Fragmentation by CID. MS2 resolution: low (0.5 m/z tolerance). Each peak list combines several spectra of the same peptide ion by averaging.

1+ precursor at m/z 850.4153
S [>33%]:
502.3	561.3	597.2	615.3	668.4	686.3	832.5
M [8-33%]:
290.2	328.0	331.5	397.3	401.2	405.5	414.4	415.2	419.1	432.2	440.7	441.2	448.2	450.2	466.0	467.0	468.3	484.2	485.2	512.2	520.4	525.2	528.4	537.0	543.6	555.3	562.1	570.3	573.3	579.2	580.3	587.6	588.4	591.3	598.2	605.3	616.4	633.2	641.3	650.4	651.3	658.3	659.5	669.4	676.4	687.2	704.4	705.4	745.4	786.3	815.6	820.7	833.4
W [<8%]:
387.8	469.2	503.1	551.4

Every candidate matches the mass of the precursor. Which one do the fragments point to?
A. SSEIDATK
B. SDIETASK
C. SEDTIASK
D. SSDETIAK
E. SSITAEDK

D; SSDETIAK. b and y ions matched to peaks: 2 for A, 1 for B, 1 for C, 9 for D and 2 for E.

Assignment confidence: 0.99
Peak annotations:
y4 432.2
y5 +E 561.3
b3 +SSD 290.2
b4 +E 419.1
b5 +T 520.4
b6 +I 633.2
b7 +A 704.4
y7-H2O 745.4
b4-H2O 401.2
b5-H2O 502.3
b6-H2O 615.3
b7-H2O 686.3
a6 605.3
y6 or a7 676.4
precursor-H2O 832.5
b5-H2O 13C 503.1
b6-H2O 13C 616.4
b7-H2O 13C 687.2
b7 13C 705.4